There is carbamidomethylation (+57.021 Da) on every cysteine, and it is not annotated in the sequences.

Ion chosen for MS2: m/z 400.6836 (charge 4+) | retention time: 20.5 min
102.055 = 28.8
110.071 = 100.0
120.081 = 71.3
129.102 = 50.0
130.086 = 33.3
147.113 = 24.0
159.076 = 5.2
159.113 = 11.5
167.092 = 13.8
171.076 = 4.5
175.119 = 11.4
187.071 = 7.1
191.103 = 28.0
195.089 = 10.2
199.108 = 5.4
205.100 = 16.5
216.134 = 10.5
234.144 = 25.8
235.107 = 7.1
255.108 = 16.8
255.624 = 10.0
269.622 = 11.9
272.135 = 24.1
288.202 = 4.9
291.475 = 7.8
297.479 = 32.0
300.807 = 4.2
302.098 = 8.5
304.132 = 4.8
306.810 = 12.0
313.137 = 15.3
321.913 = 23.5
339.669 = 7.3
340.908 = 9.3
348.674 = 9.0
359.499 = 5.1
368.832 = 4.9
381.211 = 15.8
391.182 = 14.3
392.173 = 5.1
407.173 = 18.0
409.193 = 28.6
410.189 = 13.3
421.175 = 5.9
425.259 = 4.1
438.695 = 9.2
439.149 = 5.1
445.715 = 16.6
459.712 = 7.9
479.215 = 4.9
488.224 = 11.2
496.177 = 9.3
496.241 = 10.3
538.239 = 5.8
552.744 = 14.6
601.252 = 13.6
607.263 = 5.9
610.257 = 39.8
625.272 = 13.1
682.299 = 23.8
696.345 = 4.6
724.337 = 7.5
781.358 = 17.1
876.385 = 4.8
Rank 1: DRHESVGHGEDFSK
Match confidence: confident, 99%
Modified residues: none; Elemental formula: C66H98N22O25; Monoisotopic mass: 1598.7073 Da; Precursor mass error: -1.3 ppm; Intensity explained: 78%; Bonds covered: 12 of 13; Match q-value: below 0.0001; Protein match: Mediator of RNA polymerase II transcription subunit 1 (MED1, Q15648); Protein positions: 584-597; Species: Homo sapiens; Order not fixed by the main ion series: D1-R2
Peak identities: immonium H 110.07, immonium F 120.08, y1-H2O 129.10, b11^2 610.26, y1-NH3 130.09, immonium E 102.06, b3 409.19, y2 234.14, b2 272.14, y1 147.11, y6 682.30, b11^3 407.17, b7 781.36, b2-NH3 255.11, b3^2 205.10, y3 381.21, b5^2 313.14, b10^2 552.74, b7^2 391.18, int(GH-CO) 167.09, b11-H2O^2 601.25, y7^2 410.19, b5 625.27, b8^3 306.81, b4^2 269.62, b9^2 488.22, y2-H2O 216.13, y4 496.24, int(GH) 195.09, y8^2 438.70, int(GED) 302.10, b8^2 459.71, b6 724.34, int(FS) 235.11, int(GE) 187.07, b5-H2O 607.26, b4 538.24, int(GE-CO) 159.08, y4-NH3 479.22, b10^3 368.83, y8 876.39, b5-H2O^2 304.13, a6 696.35

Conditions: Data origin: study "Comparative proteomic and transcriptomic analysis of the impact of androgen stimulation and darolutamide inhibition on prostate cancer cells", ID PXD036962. Sample source (organism): Homo sapiens. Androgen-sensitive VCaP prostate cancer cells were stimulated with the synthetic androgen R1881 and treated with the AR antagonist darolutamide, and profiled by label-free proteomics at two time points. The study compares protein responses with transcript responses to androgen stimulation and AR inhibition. The sample: strain: VCaP; material: prostate cancer cell line. enzyme=trypsin. MS instrument: Q Exactive Plus | fragmentation: HCD.